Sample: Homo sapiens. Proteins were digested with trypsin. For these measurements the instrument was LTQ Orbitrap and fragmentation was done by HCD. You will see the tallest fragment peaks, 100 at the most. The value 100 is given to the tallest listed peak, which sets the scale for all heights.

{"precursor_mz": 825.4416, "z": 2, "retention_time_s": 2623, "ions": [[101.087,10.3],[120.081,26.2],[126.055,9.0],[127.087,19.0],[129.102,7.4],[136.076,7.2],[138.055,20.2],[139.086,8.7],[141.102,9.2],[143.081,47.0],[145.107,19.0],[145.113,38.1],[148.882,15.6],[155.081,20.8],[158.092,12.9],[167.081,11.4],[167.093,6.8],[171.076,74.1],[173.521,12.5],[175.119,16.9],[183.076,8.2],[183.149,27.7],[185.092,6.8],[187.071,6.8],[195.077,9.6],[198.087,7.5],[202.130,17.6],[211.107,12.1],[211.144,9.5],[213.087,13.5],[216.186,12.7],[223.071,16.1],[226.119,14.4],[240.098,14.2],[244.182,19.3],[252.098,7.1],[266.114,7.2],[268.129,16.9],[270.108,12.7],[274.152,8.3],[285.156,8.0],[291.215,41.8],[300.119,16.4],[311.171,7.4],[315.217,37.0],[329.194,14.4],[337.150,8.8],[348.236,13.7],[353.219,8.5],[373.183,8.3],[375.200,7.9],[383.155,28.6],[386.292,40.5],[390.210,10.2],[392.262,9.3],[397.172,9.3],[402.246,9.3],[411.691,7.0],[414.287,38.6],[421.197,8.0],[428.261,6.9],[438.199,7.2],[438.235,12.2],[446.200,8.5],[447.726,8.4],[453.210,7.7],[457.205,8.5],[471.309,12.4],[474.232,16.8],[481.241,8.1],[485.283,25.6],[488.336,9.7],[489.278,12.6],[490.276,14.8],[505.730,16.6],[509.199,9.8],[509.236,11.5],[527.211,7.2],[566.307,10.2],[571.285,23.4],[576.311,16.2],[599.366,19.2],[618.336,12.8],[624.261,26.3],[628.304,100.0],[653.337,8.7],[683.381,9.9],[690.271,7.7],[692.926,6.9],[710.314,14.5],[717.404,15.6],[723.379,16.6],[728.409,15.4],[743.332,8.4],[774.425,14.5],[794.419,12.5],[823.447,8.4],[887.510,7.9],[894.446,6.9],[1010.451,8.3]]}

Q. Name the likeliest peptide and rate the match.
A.
1) (+144.10)-VAVGQEQAFSVNTR, 0.99

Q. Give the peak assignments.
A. 120.081 -> immonium F | 158.092 -> y(1)-17 | 175.119 -> y(1) | 216.186 -> a(1) | 244.182 -> b(1) | 285.156 -> VGQ internal | 315.217 -> b(2) | 373.183 -> y(3)-17 | 386.292 -> a(3) | 390.210 -> y(3) | 414.287 -> b(3) | 457.205 -> QEQA internal | 471.309 -> b(4) | 489.278 -> y(4) | 576.311 -> y(5) | 599.366 -> b(5) | 723.379 -> y(6) | 728.409 -> b(6) | 794.419 -> y(7)

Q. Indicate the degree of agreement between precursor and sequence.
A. By calculation the m/z is 825.4400, which means an error of +1.9 ppm.